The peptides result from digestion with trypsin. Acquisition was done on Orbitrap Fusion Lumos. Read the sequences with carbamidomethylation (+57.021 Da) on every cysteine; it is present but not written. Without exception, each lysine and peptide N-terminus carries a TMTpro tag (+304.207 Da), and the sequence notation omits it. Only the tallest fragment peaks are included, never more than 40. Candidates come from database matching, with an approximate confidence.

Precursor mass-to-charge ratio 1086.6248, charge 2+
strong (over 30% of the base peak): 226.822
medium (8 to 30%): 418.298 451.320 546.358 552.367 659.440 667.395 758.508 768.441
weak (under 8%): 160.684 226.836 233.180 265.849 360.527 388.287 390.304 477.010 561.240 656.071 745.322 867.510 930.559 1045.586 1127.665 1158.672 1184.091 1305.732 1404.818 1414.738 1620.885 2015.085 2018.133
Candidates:
1) IQLVGDDLFVTN[Deamidated]TK - 99%
Molecular formula: C86[13C]14H164N18[15N]4O30; Theoretical neutral mass: 2171.2335 Da; Error: +0.7 ppm; Cleavages seen: 12 of 13; Measured neutral mass: 2171.235 Da
Fragment annotation: {"451.320": "y1+", "552.367": "y2+", "667.395": "y3+", "768.441": "y4+", "867.510": "y5+", "1127.665": "y7+", "1414.738": "y10+", "418.298": "b1+", "546.358": "b2+", "659.440": "b3+", "758.508": "b4+", "930.559": "b6+", "1045.586": "b7+", "1158.672": "b8+", "1305.732": "b9+", "1404.818": "b10+", "1620.885": "b12+", "390.304": "a1+"}